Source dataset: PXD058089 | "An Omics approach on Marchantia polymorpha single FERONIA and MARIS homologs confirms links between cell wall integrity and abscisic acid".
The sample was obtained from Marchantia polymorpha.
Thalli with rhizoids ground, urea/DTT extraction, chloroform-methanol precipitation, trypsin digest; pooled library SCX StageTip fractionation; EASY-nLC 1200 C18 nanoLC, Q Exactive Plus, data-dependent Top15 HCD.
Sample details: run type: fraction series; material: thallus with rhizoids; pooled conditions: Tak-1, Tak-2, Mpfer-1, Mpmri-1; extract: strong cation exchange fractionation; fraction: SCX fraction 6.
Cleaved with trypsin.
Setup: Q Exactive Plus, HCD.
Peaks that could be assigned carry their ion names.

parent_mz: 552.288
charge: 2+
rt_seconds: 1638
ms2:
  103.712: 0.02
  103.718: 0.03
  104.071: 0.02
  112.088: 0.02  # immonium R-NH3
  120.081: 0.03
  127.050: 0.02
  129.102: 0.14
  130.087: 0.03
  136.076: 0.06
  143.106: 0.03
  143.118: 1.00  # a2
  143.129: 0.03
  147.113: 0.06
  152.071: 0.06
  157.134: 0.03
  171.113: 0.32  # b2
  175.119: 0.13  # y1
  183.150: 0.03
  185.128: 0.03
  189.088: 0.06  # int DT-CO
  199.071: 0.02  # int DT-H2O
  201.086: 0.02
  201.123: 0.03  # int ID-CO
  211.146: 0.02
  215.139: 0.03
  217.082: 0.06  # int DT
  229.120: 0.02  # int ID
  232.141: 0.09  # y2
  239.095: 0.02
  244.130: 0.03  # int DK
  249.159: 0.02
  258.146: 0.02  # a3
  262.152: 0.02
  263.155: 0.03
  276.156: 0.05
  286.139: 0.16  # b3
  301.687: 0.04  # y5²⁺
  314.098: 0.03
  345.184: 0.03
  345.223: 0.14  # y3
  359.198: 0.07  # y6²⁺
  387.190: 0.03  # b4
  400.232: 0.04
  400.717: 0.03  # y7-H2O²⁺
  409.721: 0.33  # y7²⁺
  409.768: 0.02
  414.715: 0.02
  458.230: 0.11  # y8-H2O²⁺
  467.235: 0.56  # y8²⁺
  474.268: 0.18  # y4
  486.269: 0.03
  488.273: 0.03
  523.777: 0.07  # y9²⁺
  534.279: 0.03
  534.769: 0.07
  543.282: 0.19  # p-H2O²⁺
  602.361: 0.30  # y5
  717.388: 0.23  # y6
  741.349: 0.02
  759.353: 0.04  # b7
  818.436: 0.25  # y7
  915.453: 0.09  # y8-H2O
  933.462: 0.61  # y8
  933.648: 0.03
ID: GIDTDKELGR (prob. 99%)
Mods: none
Molecular formula: C45H78N14O18
Calculated mass: 1102.5619 Da
Matched intensity: 81%
Bonds covered: 9 of 9
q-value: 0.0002
Protein's organism: Marchantia polymorpha
Measured neutral mass: 1102.561 Da
Stretches of unproven order: none